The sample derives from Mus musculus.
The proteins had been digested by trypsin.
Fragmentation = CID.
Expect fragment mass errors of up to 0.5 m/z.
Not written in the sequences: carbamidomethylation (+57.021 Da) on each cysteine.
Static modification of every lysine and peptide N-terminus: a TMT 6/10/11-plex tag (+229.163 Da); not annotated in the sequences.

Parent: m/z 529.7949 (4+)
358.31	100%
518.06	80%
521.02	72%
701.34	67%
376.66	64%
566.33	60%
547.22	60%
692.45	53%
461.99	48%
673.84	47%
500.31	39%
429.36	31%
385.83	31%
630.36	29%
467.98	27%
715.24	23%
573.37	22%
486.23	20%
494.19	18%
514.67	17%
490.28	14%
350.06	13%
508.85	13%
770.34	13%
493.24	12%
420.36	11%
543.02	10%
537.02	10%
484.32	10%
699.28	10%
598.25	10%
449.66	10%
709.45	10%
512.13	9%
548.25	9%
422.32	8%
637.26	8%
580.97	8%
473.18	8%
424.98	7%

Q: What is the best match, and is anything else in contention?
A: ALLATASQCQQPAGNK (almost certain, 99%)

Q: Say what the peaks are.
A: 358.31 (y5²⁺ or y1-H2O), 701.34 (b11²⁺), 566.33 (y8²⁺), 547.22 (y3), 692.45 (b11-H2O²⁺), 673.84 (y10²⁺), 630.36 (y9²⁺), 715.24 (y5), 573.37 (b9²⁺), 486.23 (y7²⁺), 490.28 (y2), 770.34 (b6), 493.24 (b8²⁺), 484.32 (b8-H2O²⁺), 699.28 (b5), 598.25 (b4), 709.45 (y11²⁺), 548.25 (y3+i), 422.32 (y6²⁺), 637.26 (b10²⁺), 473.18 (y2-NH3)

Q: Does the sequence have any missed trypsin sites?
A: The peptide contains none.

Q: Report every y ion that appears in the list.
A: y2, y3, y5, y6, y7, y8, y9, y10 and y11.